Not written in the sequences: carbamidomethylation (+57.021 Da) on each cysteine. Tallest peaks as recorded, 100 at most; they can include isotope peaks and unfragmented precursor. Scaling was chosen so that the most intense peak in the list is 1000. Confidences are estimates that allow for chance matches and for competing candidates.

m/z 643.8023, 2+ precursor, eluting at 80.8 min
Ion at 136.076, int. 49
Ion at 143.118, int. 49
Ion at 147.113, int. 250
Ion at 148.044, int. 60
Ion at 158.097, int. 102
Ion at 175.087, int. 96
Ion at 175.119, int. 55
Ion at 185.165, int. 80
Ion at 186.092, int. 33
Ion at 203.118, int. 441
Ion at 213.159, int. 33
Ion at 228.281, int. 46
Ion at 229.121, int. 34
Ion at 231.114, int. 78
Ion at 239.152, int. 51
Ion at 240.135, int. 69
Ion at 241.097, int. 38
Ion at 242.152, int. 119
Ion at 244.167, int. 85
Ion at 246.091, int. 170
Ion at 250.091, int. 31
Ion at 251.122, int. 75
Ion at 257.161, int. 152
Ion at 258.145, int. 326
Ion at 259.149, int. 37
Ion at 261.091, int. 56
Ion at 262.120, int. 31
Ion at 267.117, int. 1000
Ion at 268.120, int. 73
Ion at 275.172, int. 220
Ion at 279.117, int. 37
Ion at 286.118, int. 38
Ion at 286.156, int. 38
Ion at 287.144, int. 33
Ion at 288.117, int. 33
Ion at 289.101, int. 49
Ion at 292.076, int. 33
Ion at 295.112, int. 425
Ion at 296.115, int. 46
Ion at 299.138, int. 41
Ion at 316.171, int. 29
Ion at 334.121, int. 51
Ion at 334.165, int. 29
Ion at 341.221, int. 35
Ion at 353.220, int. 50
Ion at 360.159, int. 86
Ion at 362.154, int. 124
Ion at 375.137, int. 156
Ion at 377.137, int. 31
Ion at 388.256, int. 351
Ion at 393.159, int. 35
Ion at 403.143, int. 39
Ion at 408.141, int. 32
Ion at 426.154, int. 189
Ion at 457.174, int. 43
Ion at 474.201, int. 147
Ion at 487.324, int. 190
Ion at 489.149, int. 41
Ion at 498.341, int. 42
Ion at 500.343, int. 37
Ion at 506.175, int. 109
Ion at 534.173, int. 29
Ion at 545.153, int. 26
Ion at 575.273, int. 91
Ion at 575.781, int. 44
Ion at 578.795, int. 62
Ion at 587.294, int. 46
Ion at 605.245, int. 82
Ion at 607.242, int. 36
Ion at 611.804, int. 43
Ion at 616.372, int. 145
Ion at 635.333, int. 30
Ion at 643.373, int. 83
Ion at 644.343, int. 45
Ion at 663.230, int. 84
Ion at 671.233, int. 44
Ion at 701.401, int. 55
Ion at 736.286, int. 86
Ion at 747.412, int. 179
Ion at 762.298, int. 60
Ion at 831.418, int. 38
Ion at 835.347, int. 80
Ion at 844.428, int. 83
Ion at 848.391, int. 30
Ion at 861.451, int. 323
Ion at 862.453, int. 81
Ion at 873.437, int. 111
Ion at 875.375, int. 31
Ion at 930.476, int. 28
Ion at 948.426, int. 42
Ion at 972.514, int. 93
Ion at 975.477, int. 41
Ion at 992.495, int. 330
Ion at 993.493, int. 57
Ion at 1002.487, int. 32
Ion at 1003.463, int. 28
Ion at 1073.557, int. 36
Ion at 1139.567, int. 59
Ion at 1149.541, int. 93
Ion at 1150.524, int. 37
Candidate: M[Oxidation]FMNMEVLQK
Probability: 99%
Modified residues: oxidation on M1 | Molecular formula: C55H91N13O16S3 | Share of listed intensity explained: 66% | Observed mass: 1285.590 Da | Order not fixed by the main ion series: none
Assignments:
| m/z | ion |
|---|---|
| 267.117 | a2 |
| 295.112 | b2 |
| 388.256 | y3 |
| 992.495 | y8 |
| 258.145 | y2-NH3 |
| 861.451 | y7 |
| 147.113 | y1 |
| 275.172 | y2 |
| 487.324 | y4 |
| 426.154 | b3 |
| 747.412 | y6 |
| 246.091 | internal-MN |
| 375.137 | internal-NME |
| 257.161 | y2-H2O |
| 474.201 | internal-NMEV |
| 616.372 | y5 |
| 362.154 | b3-CH4SO |
| 242.152 | internal-LQ |
| 506.175 | internal-MNME |
| 736.286 | b6-CH4SO |
| 360.159 | internal-MEV |
| 844.428 | y7-NH3 |
| 862.453 | y7 iso1 |
| 185.165 | internal-VL-CO |
| 835.347 | b7-CH4SO |
| 231.114 | b2-CH4SO |
| 251.122 | internal-FM-CO |
| 268.120 | a2 iso1 |
| 1139.567 | y9 |
| 993.493 | y8 iso1 |
| 261.091 | internal-ME |
| 296.115 | b2 iso1 |
| 671.233 | b5 |
| 611.804 | precursor-CH4SO²⁺ |
| 975.477 | y8-NH3 |
| 279.117 | internal-FM |
| 259.149 | y2-NH3 iso1 |
| 607.242 | b5-CH4SO |
| 341.221 | internal-VLQ |
| 393.159 | internal-FMN |
| 229.121 | internal-EV |
| 213.159 | internal-VL |
| 408.141 | b3-H2O |

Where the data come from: Organism: Bombyx mori. Experimental condition: material: whole animal; time: pupa, day 3 post-pupation; stage: pupa. Proteins were subjected to digestion with trypsin. MS2 spectra: HCD, acquired on Orbitrap Exploris 480.